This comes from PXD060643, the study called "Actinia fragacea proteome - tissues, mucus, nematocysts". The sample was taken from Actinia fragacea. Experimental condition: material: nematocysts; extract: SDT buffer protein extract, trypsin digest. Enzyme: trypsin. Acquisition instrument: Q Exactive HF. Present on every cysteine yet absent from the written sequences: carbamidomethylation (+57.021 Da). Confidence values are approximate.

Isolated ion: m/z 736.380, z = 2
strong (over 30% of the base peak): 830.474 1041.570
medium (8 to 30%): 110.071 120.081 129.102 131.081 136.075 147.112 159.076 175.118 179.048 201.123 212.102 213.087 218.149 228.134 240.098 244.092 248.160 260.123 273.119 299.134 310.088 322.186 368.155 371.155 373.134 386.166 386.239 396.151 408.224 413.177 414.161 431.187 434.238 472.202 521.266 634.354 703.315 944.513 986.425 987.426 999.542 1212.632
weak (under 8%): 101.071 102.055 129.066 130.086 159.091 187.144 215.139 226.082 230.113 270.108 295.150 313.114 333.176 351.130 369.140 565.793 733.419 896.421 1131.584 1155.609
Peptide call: SATGNPNPVLSWTK
P(correct): 99%
Modifications: none | Matched intensity: 54% | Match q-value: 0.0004 | Neutral mass: 1470.745 Da | Order not fixed by the main ion series: S1-A2
Peak assignments: 1041.570: y9 | 830.474: y7 | 212.102: internal NP | 521.266: y4 | 159.076: b2 | 273.119: internal TGN | 634.354: y5 | 147.112: y1 | 129.102: y1-H2O | 248.160: y2 | 299.134: b4-H2O | 434.238: y3 | 1212.632: y11 | 131.081: a2 | 413.177: b5-H2O | 414.161: b5-NH3 | 260.123: b3 | 408.224: internal PNPV | 944.513: y8 | 431.187: b5 | 201.123: internal LS | 130.086: y1-NH3 | 159.091: immonium W | 230.113: internal ATG | 1155.609: y10 | 733.419: y6